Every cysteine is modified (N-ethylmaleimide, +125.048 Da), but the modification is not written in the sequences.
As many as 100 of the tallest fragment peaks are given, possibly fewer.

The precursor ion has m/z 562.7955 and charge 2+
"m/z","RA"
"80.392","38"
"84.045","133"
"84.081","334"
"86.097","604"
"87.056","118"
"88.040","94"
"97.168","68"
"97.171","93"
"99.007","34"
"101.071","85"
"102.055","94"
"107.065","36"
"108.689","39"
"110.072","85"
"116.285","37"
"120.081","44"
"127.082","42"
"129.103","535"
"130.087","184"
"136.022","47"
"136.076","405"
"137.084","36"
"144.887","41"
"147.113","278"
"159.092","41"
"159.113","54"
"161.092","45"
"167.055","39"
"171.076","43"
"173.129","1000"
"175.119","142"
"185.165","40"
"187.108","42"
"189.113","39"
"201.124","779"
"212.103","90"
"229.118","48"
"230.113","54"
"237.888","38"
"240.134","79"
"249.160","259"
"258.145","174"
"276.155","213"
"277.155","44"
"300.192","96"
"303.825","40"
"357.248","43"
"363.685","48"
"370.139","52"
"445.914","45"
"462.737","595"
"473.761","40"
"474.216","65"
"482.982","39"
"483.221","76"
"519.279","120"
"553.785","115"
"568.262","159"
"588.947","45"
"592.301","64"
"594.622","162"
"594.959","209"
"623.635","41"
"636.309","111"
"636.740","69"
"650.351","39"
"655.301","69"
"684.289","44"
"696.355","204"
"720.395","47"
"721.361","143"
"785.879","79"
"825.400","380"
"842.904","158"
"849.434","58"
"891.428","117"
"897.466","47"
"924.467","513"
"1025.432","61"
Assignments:
immonium E-H2O	84.05
immonium K-NH3	84.08
immonium L/I	86.10
immonium E	102.06
y1-H2O	129.10
y1-NH3	130.09
immonium Y	136.08
y1	147.11
a2	173.13
b2	201.12
int. VE	229.12
y2-H2O	258.15
y2	276.16
b3	300.19
y7++	462.74
y8++	519.28
precursor-H2O++	553.79
y4	568.26
y5	696.36
b6	720.40
y6	825.40
b7	849.43
y7	924.47
Matches:
1. SLVEKYEEK [firm]
Mods: none | Theoretical neutral mass: 1123.5761 Da | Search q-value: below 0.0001

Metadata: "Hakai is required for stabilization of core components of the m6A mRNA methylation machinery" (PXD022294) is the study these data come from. The sample is from Drosophila melanogaster. Recorded for this sample: strain: S2R+; material: cells; genotype: control knockdown (lacZ dsRNA). The proteins underwent trypsin digestion. Instrument: Q Exactive Plus, HCD.